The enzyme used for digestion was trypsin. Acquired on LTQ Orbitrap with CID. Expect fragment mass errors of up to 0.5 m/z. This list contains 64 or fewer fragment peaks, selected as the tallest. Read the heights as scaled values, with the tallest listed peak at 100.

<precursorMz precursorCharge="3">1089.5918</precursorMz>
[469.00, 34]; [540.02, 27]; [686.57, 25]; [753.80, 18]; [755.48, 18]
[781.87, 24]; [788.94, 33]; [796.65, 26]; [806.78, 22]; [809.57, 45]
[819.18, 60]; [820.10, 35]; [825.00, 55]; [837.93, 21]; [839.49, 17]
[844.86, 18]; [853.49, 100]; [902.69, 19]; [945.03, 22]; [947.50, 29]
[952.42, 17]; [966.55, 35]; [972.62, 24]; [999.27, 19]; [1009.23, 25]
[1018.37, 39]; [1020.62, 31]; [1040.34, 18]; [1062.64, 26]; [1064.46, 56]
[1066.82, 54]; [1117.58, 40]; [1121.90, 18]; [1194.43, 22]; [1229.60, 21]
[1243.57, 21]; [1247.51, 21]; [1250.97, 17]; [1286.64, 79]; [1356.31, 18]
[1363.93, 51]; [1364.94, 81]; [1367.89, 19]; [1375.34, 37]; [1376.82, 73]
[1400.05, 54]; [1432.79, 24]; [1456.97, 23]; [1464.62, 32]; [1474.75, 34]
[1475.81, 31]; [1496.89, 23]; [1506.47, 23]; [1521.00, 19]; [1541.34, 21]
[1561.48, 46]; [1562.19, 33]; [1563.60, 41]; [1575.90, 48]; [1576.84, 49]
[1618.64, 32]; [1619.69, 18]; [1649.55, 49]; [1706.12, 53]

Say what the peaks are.
mz,ion
753.80,b14(2+)
781.87,y14(2+)
809.57,y6
825.00,y15(2+)
844.86,b16-H2O(2+)
853.49,b16(2+)
1009.23,b19(2+)
1066.82,b20(2+)
1194.43,b23(2+)
1250.97,y11 or y23(2+)
1286.64,b25(2+)
1363.93,y12
1367.89,b26(2+)
1400.05,y26(2+)
1464.62,y13
1562.19,y14
1706.12,b16

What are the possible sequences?
NIQLAPEVEKALAQLSPTLDAPSAIYEQTR, 0.99